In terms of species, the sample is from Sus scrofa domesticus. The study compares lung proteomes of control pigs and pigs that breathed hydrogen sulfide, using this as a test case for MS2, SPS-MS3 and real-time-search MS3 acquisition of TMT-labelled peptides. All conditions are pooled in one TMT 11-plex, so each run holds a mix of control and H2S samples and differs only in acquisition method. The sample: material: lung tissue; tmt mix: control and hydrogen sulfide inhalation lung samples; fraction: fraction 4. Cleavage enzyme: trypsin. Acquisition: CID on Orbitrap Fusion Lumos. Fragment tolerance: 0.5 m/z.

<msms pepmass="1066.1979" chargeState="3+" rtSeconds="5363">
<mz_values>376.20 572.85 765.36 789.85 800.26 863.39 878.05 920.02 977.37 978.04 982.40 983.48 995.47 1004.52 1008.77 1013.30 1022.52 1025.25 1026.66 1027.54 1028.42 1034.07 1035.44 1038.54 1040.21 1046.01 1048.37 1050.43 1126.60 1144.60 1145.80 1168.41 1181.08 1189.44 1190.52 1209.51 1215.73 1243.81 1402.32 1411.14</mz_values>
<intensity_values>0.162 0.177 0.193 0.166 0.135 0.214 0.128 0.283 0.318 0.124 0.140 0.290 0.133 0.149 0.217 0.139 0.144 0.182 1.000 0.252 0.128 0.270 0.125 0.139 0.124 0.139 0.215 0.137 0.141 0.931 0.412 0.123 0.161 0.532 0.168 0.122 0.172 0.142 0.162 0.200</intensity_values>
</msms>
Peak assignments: y1 at 376.20, y8 at 1144.60, y8^2 at 572.85, y9 at 1243.81, y15^2 at 1004.52, b11^2 at 789.85, b12^2 at 863.39, b13^2 at 920.02, b14^2 at 977.37, b22^2 at 1411.14, y8-H2O at 1126.60, y15-H2O^2 at 995.47, b22-H2O^2 at 1402.32, b7 or b15^2 at 1026.66, b8 or b18^2 at 1189.44
Plausible peptides: {"(tmt)-NVGM(ox)SYEYPEYFLDVPDLDNTIK(tmt)": "60%"}